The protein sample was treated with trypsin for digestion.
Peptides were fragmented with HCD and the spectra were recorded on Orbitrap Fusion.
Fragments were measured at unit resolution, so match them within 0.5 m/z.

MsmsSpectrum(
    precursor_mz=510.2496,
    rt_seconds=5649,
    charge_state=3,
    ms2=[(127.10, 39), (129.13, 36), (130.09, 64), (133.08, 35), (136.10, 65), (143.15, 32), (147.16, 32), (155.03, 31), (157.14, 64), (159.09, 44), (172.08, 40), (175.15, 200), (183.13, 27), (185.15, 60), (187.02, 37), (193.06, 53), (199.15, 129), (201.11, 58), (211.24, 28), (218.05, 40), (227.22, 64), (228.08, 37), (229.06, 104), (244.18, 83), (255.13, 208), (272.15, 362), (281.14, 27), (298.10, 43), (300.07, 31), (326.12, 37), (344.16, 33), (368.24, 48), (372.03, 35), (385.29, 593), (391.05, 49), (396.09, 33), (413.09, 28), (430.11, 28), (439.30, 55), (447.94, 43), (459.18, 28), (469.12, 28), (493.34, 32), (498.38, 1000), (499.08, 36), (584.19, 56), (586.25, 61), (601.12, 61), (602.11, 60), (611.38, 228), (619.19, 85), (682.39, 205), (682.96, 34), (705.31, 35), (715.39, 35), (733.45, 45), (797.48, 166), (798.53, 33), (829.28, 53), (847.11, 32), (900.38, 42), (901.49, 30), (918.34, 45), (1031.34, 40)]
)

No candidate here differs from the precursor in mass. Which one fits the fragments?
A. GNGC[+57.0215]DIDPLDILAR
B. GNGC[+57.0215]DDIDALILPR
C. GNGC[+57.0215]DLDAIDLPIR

Answer: B

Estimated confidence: 99%
Peak labels: y1 at 175.15; y2 at 272.15; y3 at 385.29; y4 at 498.38; y5 at 611.38; y6 at 682.39; y7 at 797.48; b2 at 172.08; b3 at 229.06; b6 at 619.19; b9 at 918.34; b10 at 1031.34; y1-18 at 157.14; y2-17 at 255.13; y3-17 at 368.24; b2-17 at 155.03; b6-18 at 601.12; b8-18 at 829.28; a3 at 201.11; y7+i at 798.53